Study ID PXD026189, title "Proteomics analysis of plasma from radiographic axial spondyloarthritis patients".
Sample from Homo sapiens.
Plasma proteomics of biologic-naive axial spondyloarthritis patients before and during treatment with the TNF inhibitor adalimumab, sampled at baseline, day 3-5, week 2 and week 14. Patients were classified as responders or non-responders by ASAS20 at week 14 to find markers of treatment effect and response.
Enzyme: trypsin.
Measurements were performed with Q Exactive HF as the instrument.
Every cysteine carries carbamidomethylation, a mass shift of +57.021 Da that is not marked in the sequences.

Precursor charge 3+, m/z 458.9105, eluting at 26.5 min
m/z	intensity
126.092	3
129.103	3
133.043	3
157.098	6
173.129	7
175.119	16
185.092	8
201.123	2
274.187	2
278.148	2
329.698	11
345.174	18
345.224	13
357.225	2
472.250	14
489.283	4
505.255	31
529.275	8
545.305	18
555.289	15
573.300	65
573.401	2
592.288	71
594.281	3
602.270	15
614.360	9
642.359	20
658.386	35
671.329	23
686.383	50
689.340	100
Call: TVRDTLPSCAVR
Probability: 0.99
Molecular formula: C56H99N19O19S | Precursor error: +0.8 ppm | Protein: N-acetylmuramoyl-L-alanine amidase (PGLYRP2, Q96PD5) | Taxon: Homo sapiens | Precursor neutral mass: 1373.710 Da | Order not shown by the fragments: T1-V2
Ions assigned:
126.092	3	n/a
129.103	3	n/a
133.043	3	C(cam) immonium
157.098	6	PS-CO internal
173.129	7	a_2
175.119	16	y_1
185.092	8	PS internal
201.123	2	b_2
274.187	2	y_2
278.148	2	b_5-H2O^2
329.698	11	n/a
345.174	18	y_6^2
345.224	13	y_3
357.225	2	b_3
472.250	14	b_4
489.283	4	n/a
505.255	31	y_4
529.275	8	n/a
545.305	18	a_5
555.289	15	b_5-H2O
573.300	65	b_5
573.401	2	n/a
592.288	71	y_5
594.281	3	n/a
602.270	15	n/a
614.360	9	n/a
642.359	20	n/a
658.386	35	a_6
671.329	23	y_6-H2O
686.383	50	b_6
689.340	100	y_6